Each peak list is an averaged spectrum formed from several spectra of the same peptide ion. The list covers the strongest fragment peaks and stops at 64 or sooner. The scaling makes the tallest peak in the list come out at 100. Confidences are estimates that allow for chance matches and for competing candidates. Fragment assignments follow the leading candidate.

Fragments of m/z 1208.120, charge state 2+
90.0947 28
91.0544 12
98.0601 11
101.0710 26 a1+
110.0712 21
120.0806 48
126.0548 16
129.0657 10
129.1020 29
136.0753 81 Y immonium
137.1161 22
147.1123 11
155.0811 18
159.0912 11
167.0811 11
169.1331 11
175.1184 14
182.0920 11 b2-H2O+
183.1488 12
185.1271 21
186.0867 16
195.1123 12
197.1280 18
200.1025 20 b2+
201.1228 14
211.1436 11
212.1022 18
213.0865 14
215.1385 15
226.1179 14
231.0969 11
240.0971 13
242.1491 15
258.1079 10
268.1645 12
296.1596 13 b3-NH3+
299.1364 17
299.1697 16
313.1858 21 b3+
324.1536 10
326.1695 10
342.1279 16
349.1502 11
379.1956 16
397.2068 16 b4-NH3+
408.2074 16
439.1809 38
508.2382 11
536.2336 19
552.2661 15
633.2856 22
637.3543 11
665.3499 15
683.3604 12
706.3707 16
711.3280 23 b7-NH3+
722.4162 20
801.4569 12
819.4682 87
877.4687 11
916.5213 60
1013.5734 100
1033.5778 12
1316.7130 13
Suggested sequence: QALTEQGYYLQ(deam)LPPPPEDLLK(deam)
Estimated confidence: 0.40
Could also be: QALTEQ(deam)GYYLQLPPPPEDLLK(deam) (confidence 0.15)
Positional isomers that this scan does not fully resolve.

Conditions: Sample from Escherichia coli. Fragmentation = HCD.